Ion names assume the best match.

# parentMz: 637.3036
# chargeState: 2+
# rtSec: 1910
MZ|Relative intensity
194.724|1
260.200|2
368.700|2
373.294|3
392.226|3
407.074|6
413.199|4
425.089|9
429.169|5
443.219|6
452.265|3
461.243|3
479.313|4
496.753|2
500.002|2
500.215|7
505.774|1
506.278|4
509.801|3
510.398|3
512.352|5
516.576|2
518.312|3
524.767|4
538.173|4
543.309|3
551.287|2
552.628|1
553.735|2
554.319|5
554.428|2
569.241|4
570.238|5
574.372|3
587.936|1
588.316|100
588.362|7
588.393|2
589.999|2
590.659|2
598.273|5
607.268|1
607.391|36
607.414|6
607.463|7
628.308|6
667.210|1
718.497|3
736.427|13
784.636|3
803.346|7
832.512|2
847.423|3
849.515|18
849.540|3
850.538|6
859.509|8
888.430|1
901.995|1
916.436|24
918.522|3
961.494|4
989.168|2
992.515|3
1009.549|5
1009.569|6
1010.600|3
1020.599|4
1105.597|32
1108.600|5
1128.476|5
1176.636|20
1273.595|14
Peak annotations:
260.200  y2
607.391  y5
736.427  y6
849.515  y7
1009.549  y8
425.089  b3
538.173  b4
667.210  b5
992.515  y8-NH3
407.074  b3-H2O
569.241  b5-H3PO4
803.346  b7-H3PO4
916.436  b8-H3PO4
588.316  precursor-H3PO4 2+
628.308  precursor-H2O 2+
1273.595  precursor
500.215  int PC(+57.02)LE
Candidate: S(+79.97)PC(+57.02)LEPHILK - 99%
Modifications: phosphorylation on S1 and carbamidomethylation on C3
Calculated monoisotopic mass: 1272.5938 Da
Error: -0.9 ppm
Explained intensity: 53%
Bonds covered: 5 of 9
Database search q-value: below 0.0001
Protein's organism: Homo sapiens
Neutral mass: 1272.593 Da

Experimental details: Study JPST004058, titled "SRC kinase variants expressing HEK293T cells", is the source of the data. The sample analysed here came from Homo sapiens. Protein cleavage by trypsin.